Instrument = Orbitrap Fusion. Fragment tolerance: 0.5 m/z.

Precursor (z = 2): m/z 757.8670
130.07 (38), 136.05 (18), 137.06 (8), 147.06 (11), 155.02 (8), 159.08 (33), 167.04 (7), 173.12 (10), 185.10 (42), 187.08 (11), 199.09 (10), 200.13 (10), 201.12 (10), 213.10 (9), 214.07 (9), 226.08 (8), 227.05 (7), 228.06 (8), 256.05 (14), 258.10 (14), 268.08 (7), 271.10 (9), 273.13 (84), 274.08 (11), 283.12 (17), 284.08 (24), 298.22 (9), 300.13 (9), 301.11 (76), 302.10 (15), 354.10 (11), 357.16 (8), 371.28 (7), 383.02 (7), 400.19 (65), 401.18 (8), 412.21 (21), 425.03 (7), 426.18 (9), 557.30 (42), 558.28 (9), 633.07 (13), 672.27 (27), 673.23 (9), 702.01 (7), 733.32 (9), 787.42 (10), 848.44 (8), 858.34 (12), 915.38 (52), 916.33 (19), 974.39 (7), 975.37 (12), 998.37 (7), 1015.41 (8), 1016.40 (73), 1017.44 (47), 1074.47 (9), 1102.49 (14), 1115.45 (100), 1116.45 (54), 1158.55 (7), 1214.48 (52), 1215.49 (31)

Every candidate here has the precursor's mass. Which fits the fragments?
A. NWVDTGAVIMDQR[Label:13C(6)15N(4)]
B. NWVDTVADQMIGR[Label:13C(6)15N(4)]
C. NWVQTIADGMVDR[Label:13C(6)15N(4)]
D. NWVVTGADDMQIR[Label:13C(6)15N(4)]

Option D. b and y ions matched: 8 for A, 7 for B, 10 for C and 13 for D.

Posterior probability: 99%
Annotation: imm W = 159.08, y1-18 = 167.04, y1 = 185.10, a2 = 273.13, b2-18 = 283.12, b2-17 = 284.08, y2 = 298.22, b2 = 301.11, b3-17 = 383.02, b3 = 400.19, b3 isotope = 401.18, y3 = 426.18, y4 = 557.30, y5 = 672.27, y5 isotope = 673.23, y6 = 787.42, y7 = 858.34, y8 = 915.38, y8 isotope = 916.33, y9-18 = 998.37, y9 = 1016.40, y9 isotope = 1017.44, y10 = 1115.45, y10 isotope = 1116.45, y11 = 1214.48, y11 isotope = 1215.49